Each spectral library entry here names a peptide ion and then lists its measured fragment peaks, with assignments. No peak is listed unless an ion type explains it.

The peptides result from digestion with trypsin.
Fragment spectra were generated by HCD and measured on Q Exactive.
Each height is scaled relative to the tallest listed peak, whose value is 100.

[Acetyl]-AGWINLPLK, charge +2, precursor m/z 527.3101
84.082: 8 (imm K-NH3)
86.061: 7 (a1)
86.097: 30 (imm L/I)
114.056: 17 (b1)
129.103: 10 (y1-H2O)
130.087: 6 (y1-NH3)
147.113: 17 (y1)
159.092: 96 (imm W)
171.077: 6 (b2)
183.150: 5 (internal LP-CO)
211.145: 5 (internal LP)
216.114: 32 (internal GW-CO)
228.135: 7 (internal IN)
244.109: 46 (internal GW)
260.198: 4 (y2)
325.189: 3 (internal NLP)
329.162: 27 (a3)
339.145: 3 (b3-H2O)
357.157: 27 (b3)
357.193: 2 (internal GWI)
357.251: 61 (y3)
414.215: 3 (internal WIN)
433.762: 12 (y7-NH3(2+))
442.275: 2 (y7(2+))
470.240: 5 (b4)
470.336: 14 (y4)
518.305: 7 (precursor-H2O(2+))
567.351: 3 (y5-NH3)
584.379: 37 (y5)
680.435: 3 (y6-NH3)
697.367: 3 (b6)
697.463: 100 (y6)
883.543: 5 (y7)
940.562: 9 (y8)
Reliability: very strong